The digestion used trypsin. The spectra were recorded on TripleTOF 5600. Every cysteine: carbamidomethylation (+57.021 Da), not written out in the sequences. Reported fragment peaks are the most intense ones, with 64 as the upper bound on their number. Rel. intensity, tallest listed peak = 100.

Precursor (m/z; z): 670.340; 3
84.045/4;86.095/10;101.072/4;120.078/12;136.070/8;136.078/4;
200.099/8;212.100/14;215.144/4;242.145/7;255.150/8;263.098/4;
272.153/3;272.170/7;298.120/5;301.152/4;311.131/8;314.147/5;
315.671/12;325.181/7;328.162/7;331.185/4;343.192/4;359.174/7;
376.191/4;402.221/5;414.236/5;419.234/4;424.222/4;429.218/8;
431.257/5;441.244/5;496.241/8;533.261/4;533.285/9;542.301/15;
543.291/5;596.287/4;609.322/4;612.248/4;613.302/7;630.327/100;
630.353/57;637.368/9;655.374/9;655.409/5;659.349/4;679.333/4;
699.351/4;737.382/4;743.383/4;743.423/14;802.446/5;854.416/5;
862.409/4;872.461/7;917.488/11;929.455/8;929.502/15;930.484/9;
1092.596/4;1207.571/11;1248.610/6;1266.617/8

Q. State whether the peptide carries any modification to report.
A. None.

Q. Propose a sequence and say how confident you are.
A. LTQAQIFDYGEIPNFPR
ID confidence: 99%

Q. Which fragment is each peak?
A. 84.045 = immonium E-H2O, 86.095 = immonium L/I, 101.072 = immonium Q, 120.078 = immonium F, 136.078 = immonium Y, 272.170 = y2, 301.152 = int TQA, 315.671 = y5++, 328.162 = int QAQ, 343.192 = b3, 359.174 = int PNF, 402.221 = y3-NH3, 414.236 = b4, 419.234 = y3, 441.244 = int QAQI, 533.285 = y4, 542.301 = b5, 613.302 = y5-NH3, 630.327 = y5, 637.368 = b6-H2O, 655.374 = b6, 743.423 = y6, 802.446 = b7, 872.461 = y7, 917.488 = b8, 929.502 = y8, 1207.571 = y10, 1248.610 = b11-H2O, 1266.617 = b11

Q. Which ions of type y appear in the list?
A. y2, y3, y4, y5, y6, y7, y8 and y10.

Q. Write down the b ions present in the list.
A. b3, b4, b5, b6, b7, b8 and b11.

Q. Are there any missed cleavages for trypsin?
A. It has none.

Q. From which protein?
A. Purine nucleoside phosphorylase (PNP, P00491), residues 42 to 58.